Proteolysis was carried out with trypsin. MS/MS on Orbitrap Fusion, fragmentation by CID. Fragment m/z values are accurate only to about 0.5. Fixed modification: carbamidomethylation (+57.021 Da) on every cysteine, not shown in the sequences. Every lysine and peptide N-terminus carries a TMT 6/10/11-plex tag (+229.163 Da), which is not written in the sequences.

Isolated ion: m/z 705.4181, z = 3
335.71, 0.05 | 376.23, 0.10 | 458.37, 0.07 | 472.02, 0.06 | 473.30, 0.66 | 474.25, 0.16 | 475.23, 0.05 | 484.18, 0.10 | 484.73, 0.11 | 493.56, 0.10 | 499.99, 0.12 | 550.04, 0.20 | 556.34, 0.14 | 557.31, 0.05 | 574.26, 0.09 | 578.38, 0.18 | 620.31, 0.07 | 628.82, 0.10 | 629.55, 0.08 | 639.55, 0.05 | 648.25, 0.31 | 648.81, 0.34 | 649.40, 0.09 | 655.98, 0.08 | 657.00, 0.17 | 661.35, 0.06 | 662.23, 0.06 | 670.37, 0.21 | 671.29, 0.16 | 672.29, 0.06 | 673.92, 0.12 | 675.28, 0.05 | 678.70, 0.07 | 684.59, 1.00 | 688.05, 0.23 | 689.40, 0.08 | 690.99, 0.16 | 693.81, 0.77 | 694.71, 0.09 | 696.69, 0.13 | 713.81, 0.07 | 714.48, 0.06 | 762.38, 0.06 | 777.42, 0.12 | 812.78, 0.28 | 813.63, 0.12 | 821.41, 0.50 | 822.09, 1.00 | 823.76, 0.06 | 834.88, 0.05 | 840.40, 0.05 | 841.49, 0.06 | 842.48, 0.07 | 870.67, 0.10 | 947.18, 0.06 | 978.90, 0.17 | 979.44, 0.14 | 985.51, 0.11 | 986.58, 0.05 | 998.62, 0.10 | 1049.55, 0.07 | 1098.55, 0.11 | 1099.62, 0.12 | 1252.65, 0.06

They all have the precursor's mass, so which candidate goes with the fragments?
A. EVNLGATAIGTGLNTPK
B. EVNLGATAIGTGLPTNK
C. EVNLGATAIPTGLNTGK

Result: A, EVNLGATAIGTGLNTPK. Matched b and y ion counts: 8 for A, 6 for B and 6 for C.

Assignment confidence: 99%
Interpreted peaks: y2 at 473.30 | b15 2+ at 821.41 | b12-H2O 2+ at 648.25 | y4-H2O at 670.37 | b9 2+ at 550.04 | b10 2+ at 578.38 | y2 isotope at 474.25 | y3-H2O or y9-H2O 2+ at 556.34 | y8-H2O 2+ at 499.99 | b9 at 1098.55 | b8 at 985.51 | y1 at 376.23 | b11 2+ at 628.82 | b8 2+ at 493.56 | y3 at 574.26 | b2 at 458.37 | b13 2+ at 713.81 | y6-NH3 at 841.49 | y6-H2O at 840.40 | b8 isotope at 986.58